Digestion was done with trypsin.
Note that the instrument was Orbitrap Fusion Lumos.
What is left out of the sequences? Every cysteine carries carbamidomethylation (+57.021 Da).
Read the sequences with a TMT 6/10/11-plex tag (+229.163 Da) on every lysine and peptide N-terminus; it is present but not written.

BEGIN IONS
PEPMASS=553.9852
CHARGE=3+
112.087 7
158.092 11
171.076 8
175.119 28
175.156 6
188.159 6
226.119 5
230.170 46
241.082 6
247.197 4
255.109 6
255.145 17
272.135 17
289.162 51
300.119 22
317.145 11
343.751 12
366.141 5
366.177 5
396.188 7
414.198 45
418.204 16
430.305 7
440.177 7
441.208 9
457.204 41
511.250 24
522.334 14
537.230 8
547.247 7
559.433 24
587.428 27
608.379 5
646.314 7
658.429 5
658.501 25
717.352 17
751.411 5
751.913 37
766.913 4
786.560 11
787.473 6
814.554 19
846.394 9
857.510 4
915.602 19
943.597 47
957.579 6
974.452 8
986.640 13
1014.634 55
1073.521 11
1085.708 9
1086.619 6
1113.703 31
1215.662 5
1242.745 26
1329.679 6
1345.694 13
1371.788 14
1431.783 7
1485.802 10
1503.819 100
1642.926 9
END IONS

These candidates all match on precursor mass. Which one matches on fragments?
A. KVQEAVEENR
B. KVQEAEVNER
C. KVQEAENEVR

Answer A: KVQEAVEENR.

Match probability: 0.99
Fragment annotation: 112.087 (imm(R-NH3)), 158.092 (y1-NH3), 175.119 (y1), 230.170 (cleaved tag), 272.135 (y2-NH3), 289.162 (y2), 343.751 (b2++), 418.204 (y3), 547.247 (y4), 559.433 (a1), 587.428 (b1), 646.314 (y5), 658.501 (a2), 717.352 (y6), 786.560 (a3), 814.554 (b3), 846.394 (y7), 915.602 (a4), 943.597 (b4), 974.452 (y8), 986.640 (a5), 1014.634 (b5), 1073.521 (y9), 1085.708 (a6), 1113.703 (b6), 1242.745 (b7), 1371.788 (b8)